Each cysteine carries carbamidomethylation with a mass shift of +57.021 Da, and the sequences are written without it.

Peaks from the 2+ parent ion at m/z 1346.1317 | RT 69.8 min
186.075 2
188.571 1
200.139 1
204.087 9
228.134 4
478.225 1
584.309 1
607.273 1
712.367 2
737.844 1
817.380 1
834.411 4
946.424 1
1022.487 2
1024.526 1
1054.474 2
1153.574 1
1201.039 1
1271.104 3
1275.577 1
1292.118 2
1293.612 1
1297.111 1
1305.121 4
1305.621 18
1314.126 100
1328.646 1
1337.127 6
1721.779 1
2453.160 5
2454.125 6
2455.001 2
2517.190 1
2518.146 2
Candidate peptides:
1. NILNEQLQAEAEM[Oxidation]VEEARETSDR - probable
PTMs: oxidation on M13
Precursor mass error: +1.3 ppm
Explained intensity: 70%
Bond coverage: 9 of 22
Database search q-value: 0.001
Species: Dreissena polymorpha
Measured neutral mass: 2690.249 Da
Stretches of unproven order: N1-I2, L3-E5, L7-A9, A11-E16, A17-R18, T20-D22
Identified fragments: 200.139 is a2 | 228.134 is b2 | 478.225 is y4 | 584.309 is b5 | 607.273 is y5 | 712.367 is b6 | 817.380 is y7-17 | 834.411 is y7 | 946.424 is y8-17 | 1022.487 is y18-64^2 | 1024.526 is b9 | 1054.474 is y18^2 | 1153.574 is b10 | 1314.126 is prec-64^2 | 1337.127 is prec-18^2 | 2453.160 is b22-64 | 2517.190 is b22

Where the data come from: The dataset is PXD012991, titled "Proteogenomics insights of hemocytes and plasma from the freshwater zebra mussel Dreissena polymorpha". The material is from Dreissena polymorpha. Peptides were produced with trypsin as the protease. Measurements were performed with Q Exactive as the instrument.